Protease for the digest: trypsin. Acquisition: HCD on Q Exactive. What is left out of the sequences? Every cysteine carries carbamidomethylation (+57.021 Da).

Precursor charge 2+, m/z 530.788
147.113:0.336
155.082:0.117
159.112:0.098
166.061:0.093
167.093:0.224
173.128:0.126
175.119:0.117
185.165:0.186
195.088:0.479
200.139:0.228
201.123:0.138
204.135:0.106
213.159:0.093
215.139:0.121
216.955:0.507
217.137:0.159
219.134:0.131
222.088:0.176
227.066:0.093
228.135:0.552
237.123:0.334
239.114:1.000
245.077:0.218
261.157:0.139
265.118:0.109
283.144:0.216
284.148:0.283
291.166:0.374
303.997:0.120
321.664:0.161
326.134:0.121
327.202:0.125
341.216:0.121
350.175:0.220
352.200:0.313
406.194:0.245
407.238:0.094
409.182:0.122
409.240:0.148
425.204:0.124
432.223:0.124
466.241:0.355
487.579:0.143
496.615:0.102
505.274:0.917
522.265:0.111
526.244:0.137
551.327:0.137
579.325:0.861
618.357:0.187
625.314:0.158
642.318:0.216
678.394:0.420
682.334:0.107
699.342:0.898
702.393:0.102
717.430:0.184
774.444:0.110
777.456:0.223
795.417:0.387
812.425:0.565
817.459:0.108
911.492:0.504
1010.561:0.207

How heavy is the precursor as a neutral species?
1059.561 Da; that is (m/z − 1.00728) times 2.

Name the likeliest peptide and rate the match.
EDVVIPFNK (prob. 0.99)

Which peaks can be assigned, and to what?
ion	m/z
y1+	147.113
y2+	261.157
y4+	505.274
y5+	618.357
y6+	717.430
b2+	245.077
b2-H2O+	227.066
b3-H2O+	326.134
b4-H2O+	425.204
precursor-NH3++	522.265

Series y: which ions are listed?
y1, y2, y4, y5 and y6.